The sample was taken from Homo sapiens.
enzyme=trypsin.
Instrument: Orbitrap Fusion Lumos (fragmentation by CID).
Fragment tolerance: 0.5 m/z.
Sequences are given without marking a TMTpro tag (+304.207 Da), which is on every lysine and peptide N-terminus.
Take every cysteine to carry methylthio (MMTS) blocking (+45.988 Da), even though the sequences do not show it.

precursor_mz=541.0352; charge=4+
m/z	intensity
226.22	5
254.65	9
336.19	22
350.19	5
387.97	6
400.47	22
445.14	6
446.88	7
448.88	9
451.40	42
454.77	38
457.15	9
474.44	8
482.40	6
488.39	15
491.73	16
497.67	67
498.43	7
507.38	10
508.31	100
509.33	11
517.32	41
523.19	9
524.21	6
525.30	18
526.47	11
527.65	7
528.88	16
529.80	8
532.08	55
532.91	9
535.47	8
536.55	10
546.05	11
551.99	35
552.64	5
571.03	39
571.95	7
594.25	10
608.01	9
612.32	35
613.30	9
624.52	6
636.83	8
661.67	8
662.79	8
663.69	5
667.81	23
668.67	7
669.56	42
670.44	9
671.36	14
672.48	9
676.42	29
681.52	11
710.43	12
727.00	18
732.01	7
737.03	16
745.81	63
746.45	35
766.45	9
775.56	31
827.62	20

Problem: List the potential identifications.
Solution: GYSPTHREEEYGK
Confidence: firm, 99%
Other possibilities: none found

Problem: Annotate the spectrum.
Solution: y1 451.40, y1++ 226.22, y2 508.31, y2++ 254.65, y3 671.36, y3++ 336.19, y8++ 676.42, y9++ 727.00, y10++ 775.56, y10+++ 517.32, b2 525.30, b3 612.32, b6++ 474.44, b9++ 681.52, b9+++ 454.77, b10++ 745.81, b10+++ 497.67, b11++ 827.62, b12+++ 571.03, b2-H2O 507.38, b10-H2O++ 737.03, b11+++ or b7++ 551.99, y7++ or b8-H2O++ 608.01, p-H2O++++ 536.55, y2 isotope 509.33, b3 isotope 613.30

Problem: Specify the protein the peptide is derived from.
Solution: Filaggrin (FLG, P20930), residues 163 to 175.